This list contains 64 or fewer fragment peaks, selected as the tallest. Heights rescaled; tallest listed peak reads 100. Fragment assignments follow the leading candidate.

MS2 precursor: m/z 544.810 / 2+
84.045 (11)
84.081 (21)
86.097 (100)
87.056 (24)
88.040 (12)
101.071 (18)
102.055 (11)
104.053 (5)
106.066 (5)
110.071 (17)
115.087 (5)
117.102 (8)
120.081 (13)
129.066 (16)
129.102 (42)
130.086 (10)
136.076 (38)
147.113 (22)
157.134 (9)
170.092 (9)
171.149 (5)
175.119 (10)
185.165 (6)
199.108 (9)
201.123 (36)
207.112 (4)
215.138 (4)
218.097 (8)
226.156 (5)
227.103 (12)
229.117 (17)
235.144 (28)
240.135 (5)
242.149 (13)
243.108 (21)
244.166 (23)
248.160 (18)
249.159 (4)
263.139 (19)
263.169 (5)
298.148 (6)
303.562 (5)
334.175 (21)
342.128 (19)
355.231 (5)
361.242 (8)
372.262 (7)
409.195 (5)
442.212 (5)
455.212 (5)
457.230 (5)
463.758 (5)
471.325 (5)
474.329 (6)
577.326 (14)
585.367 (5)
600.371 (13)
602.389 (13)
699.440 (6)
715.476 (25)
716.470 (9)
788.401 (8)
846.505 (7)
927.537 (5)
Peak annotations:
147.113	y1+
248.160	y2+
361.242	y3+
474.329	y4+
602.389	y5+
715.476	y6+
846.505	y7+
129.066	b2+
243.108	b3+
129.102	y1-H2O+
130.086	y1-NH3+
585.367	y5-NH3+
101.071	a2+
355.231	int. LQI
84.045	imm(Q-NH3)
84.081	imm(K-NH3)
86.097	imm(L/I)
87.056	imm(N)
104.053	imm(M)
Ranking:
1. GANMLQILTK: firm
Modified residues: none; Chemical formula: C47H85N13O14S; Matched intensity: 44%; Peptide ends: one end was not made by the enzyme; Residues whose order the peaks leave open: G1-A2

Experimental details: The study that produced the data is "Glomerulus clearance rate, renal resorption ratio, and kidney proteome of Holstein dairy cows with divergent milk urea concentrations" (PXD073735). Sample from Bos taurus. Experimental condition: strain: German Holstein; material: kidney cortex and medulla; medium: total mixed ration, 15% crude protein. Digestion: trypsin. Which instrument? Q Exactive HF.